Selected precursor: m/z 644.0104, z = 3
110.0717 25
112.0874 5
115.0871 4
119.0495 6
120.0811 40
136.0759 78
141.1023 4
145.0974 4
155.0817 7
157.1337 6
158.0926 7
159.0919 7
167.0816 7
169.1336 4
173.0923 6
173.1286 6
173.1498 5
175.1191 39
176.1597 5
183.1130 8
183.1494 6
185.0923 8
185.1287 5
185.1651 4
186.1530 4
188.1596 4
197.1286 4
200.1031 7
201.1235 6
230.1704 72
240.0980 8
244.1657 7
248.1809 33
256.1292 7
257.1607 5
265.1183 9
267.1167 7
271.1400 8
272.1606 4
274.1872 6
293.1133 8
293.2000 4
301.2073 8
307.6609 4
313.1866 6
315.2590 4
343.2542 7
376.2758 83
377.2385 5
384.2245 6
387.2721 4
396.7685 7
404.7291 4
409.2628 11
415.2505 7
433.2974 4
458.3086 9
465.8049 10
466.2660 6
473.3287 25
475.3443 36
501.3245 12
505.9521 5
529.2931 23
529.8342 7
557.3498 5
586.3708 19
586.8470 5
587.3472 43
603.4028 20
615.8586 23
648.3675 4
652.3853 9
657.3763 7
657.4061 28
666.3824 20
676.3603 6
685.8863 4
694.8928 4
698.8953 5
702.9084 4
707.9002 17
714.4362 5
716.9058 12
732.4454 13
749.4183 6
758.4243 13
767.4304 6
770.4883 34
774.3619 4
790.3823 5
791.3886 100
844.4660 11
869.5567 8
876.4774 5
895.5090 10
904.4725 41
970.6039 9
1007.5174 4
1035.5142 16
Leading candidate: (+229.16)-ANNFDLMYEQVK(+229.16)
Estimated confidence: confident, 99%
Elemental formula: C81[13C]8H138N18[15N]2O25S | Monoisotopic mass: 1929.0072 Da | Mass error: +1.1 ppm | Bonds covered: 11 of 11 | Observed mass: 1929.009 Da
Fragment assignments:
- b5, 791.3886
- y1, 376.2758
- imm Y, 136.0759
- intact tag, 230.1704
- b6, 904.4725
- imm F, 120.0811
- y2, 475.3443
- b3, 529.2931
- y3, 603.4028
- y3-17, 586.3708
- b7, 1035.5142
- y4, 732.4454
- y5, 895.5090
- b1, 301.2073
- b2, 415.2505
- b4, 676.3603
- y4-18, 714.4362
- a6, 876.4774
- a4, 648.3675
- b5-17, 774.3619
- a7, 1007.5174
Looks chimeric with: (+229.16)-TK(+229.16)EIAGDGTTTATVLAQAIVR (4+), giving y1 175.1191, y2 274.1872, y3 387.2721, y4 458.3086, y6 657.4061, y7 770.4883, y8 869.5567, y9 970.6039

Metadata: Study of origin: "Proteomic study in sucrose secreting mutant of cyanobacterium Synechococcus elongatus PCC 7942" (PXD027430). The biological source of the sample is Synechococcus elongatus PCC 7942 = FACHB-805. Sample details: strain: PCC 7942. Digestion of the proteins employed trypsin. Measurements were performed with Q Exactive HF as the instrument.